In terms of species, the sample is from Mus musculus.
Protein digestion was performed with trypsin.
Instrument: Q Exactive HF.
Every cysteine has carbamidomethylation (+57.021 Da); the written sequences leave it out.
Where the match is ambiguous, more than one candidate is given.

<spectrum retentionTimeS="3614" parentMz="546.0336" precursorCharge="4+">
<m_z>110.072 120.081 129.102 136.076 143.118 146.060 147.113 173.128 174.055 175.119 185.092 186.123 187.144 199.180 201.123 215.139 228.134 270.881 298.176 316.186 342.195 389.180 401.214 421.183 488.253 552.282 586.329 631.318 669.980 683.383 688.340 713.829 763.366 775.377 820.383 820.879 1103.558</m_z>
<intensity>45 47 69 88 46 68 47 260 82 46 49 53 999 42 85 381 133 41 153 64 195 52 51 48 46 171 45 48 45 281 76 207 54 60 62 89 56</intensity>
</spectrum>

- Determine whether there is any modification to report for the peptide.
  No, none to report.

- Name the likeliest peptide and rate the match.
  {"TLTLINVYCPHADPGKPER": "confident"}

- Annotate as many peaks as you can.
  [(110.072, "imm H"), (136.076, "imm Y"), (175.119, "y1"), (186.123, "int. GK"), (187.144, "a2"), (215.139, "b2"), (228.134, "int. IN"), (298.176, "b3-H2O"), (316.186, "b3"), (342.195, "y6(2+)"), (401.214, "y3"), (421.183, "int. PHAD"), (552.282, "y10(2+)"), (586.329, "y5"), (683.383, "y6"), (713.829, "y12(2+)"), (763.366, "y13(2+)"), (820.383, "y14(2+)"), (820.879, "y14(2+) isotope"), (1103.558, "y10")]

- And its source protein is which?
  DNA-(apurinic or apyrimidinic site) endonuclease 2 (Apex2, Q68G58), residues 148 to 166.